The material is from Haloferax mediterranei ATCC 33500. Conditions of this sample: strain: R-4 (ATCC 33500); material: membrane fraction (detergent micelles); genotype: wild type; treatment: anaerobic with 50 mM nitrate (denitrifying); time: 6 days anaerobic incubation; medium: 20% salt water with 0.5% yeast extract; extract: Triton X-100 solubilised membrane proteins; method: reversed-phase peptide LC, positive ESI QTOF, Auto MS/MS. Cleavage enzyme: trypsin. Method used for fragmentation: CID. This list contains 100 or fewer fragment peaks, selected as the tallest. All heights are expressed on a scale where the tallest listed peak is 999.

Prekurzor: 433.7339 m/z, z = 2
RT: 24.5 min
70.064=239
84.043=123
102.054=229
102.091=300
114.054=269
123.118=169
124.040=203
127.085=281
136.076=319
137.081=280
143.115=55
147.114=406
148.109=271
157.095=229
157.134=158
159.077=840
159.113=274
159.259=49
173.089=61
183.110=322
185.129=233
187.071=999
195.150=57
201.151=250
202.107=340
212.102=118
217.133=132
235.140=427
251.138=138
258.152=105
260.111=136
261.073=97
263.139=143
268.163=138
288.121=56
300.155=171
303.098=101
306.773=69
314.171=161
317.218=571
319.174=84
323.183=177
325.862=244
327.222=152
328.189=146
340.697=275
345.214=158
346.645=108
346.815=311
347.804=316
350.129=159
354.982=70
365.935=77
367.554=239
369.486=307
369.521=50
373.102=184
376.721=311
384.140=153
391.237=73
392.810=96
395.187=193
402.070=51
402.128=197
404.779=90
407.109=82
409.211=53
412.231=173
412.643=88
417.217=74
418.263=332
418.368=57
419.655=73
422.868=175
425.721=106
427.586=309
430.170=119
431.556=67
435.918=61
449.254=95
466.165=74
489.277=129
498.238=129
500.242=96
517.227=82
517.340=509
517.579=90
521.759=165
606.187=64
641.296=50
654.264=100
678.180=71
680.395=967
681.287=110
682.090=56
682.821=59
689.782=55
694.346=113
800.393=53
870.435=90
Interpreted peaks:
- 147.11: y1
- 317.22: y3
- 418.26: y4
- 517.34: y5
- 680.40: y6
- 340.70: y6^2
- 187.07: b2
- 350.13: b3
- 159.08: a2
- 84.04: imm(E-H2O)
- 102.05: imm(E)
- 136.08: imm(Y)
Interpretation: GEYVTAVK (98%)
Mods: none; Chemical formula: C39H63N9O13; Calculated mass: 865.4545 Da; Mass error: -1.5 ppm; Explained intensity: 31%; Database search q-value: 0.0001; Protein match: Mechanosensitive ion channel (mscS, I3R3T0); Residues: 261-268; Taxon: Haloferax mediterranei